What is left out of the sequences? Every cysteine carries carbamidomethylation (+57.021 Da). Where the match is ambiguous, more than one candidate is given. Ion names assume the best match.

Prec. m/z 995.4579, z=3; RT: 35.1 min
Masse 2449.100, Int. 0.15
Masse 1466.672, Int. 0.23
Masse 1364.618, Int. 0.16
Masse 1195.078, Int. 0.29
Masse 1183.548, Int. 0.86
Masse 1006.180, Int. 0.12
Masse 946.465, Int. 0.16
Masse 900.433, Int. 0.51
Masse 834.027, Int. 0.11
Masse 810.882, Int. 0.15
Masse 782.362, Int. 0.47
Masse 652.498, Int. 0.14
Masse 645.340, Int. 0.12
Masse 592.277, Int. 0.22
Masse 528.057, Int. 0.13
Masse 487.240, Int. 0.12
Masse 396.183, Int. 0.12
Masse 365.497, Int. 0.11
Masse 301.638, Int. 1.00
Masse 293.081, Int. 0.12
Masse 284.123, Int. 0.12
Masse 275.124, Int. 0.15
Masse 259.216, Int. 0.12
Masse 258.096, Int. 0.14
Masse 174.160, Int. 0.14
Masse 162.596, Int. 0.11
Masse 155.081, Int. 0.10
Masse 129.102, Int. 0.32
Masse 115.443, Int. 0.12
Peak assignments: y(10) at 900.433, y(13) at 1183.548, y(13)++ at 592.277, y(16) at 1466.672, y(17)++ at 782.362, b(2) at 155.081, b(15) at 1364.618, int PGE at 284.123
Best match: GPP[Oxidation]GPSGSPGPQGFQGPPGEPGEPGASGAMGPR - 20% or GPPGPSGSP[Oxidation]GPQGFQGPPGEPGEPGASGAMGPR - 20%
Precursor neutral mass: 2983.352 Da

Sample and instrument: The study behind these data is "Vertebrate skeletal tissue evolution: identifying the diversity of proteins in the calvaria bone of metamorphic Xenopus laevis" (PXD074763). The sample comes from Xenopus laevis. Experimental condition: material: calvaria bone (frontoparietal); time: stage NF60 (metamorphic tadpole). Protease for the digest: trypsin. Recorded with HCD fragmentation (instrument: Q Exactive HF-X).